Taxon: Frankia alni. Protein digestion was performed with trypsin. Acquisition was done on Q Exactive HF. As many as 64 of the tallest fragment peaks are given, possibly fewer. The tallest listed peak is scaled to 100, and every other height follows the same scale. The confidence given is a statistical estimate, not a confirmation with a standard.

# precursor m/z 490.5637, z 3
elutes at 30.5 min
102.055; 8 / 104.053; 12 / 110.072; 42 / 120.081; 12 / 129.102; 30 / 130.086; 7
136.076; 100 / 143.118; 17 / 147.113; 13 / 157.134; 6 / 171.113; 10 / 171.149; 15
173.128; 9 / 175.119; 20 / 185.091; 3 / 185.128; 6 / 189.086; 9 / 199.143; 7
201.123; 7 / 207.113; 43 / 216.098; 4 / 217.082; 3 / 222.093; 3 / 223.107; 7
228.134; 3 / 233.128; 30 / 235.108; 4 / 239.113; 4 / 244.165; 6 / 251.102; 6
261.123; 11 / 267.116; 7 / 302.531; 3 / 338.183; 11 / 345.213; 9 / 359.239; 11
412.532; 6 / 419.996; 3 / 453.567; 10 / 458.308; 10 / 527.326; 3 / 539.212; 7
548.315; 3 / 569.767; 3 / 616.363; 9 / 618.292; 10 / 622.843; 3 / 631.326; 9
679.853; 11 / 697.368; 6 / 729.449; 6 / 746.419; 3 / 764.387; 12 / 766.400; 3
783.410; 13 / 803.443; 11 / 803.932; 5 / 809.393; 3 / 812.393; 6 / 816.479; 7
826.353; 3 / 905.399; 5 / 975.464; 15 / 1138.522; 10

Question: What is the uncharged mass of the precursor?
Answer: 1468.669 Da, calculated as (m/z − 1.00728) × 3.

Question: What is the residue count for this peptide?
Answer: A total of 11 residues.

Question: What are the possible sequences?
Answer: AYPYYDMQYKK (very high)

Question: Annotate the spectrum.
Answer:
ion	m/z
imm. M	104.05
y1-18	129.10
y1-17	130.09
imm. Y	136.08
y1	147.11
a2	207.11
b2	235.11
y9(3+)	412.53
PYYD internal	539.21
y4-18	548.32
y8(2+)	569.77
y9(2+)	618.29
y5	697.37
y6	812.39
y7	975.46
y8	1138.52